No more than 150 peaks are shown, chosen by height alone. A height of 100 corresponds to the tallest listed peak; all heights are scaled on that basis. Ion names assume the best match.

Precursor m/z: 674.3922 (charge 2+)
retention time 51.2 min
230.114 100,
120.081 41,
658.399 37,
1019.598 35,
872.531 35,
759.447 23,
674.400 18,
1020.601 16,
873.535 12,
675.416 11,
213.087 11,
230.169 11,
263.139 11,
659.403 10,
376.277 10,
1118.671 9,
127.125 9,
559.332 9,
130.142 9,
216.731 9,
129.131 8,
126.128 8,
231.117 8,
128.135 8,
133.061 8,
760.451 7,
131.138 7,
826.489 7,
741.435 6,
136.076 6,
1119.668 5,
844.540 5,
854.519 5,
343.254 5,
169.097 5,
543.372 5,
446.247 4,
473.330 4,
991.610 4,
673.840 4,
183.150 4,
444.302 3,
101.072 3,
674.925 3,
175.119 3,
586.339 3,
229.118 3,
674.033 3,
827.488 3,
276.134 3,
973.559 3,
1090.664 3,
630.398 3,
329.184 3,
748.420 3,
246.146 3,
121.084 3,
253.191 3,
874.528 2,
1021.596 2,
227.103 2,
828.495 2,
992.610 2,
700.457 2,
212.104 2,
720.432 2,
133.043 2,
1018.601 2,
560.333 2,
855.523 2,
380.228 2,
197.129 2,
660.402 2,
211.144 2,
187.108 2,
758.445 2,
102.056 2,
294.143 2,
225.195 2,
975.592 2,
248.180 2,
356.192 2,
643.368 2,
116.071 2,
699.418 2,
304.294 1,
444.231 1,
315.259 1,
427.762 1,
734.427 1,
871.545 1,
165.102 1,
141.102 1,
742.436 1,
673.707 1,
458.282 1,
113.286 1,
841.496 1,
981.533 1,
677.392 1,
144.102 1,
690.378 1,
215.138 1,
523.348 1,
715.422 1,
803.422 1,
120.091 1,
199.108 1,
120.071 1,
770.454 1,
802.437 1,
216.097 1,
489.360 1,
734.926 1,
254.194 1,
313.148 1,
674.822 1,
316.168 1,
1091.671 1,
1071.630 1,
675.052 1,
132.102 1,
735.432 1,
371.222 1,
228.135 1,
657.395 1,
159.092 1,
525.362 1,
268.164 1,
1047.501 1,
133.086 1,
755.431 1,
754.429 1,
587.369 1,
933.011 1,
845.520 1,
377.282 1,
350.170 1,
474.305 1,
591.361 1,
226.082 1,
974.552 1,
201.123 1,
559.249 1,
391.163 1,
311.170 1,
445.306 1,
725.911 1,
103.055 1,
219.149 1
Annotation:
| m/z | ion |
|---|---|
| 120.081 | imm. F |
| 121.084 | imm. F iso1 |
| 126.128 | reporter ion |
| 127.125 | reporter ion |
| 128.135 | reporter ion |
| 129.131 | reporter ion |
| 130.142 | reporter ion |
| 131.138 | reporter ion |
| 133.061 | y1 |
| 197.129 | int(VP) |
| 201.123 | int(TV) |
| 212.104 | y2-H2O |
| 213.087 | y2-NH3 |
| 215.138 | int(TI) |
| 230.114 | y2 |
| 230.169 | tag ion |
| 231.117 | y2 iso1 |
| 311.170 | y3-H2O |
| 315.259 | a1 |
| 329.184 | y3 |
| 343.254 | b1 |
| 444.302 | b2 |
| 445.306 | b2 iso1 |
| 525.362 | b3-H2O |
| 543.372 | b3 |
| 658.399 | b4 |
| 659.403 | b4 iso1 |
| 660.402 | b4 iso2 |
| 690.378 | y6 |
| 741.435 | b5-H2O |
| 742.436 | b5-H2O iso1 |
| 759.447 | b5 |
| 760.451 | b5 iso1 |
| 844.540 | a6 |
| 854.519 | b6-H2O |
| 855.523 | b6-H2O iso1 |
| 872.531 | b6 |
| 873.535 | b6 iso1 |
| 991.610 | a7 |
| 992.610 | a7 iso1 |
| 1019.598 | b7 |
| 1020.601 | b7 iso1 |
| 1021.596 | b7 iso2 |
| 1118.671 | b8 |
| 1119.668 | b8 iso1 |
Peptide call: (tmt)-LTVDTIFVPN
Confidence in the match: 99%
Modified residues: a TMT 6/10/11-plex tag on the N-terminus | Monoisotopic mass: 1346.7649 Da | Mass error: +3.7 ppm | Explained intensity: 66% | Cleavages seen: 9 of 9 | Protein: Non-selective voltage-gated ion channel VDAC3 (Vdac3, Q9R1Z0) | Residues: 97-106 | Precursor neutral mass: 1346.770 Da | Residues whose order the peaks leave open: none

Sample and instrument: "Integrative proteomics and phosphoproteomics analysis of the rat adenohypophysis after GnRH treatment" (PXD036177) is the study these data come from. organism=Rattus norvegicus. Experimental condition: material: adenohypophysis; multiplexed conditions: negative control and GnRH (gonadorelin) treated. Peptides were generated by digestion with trypsin. Instrument: Q Exactive HF, HCD.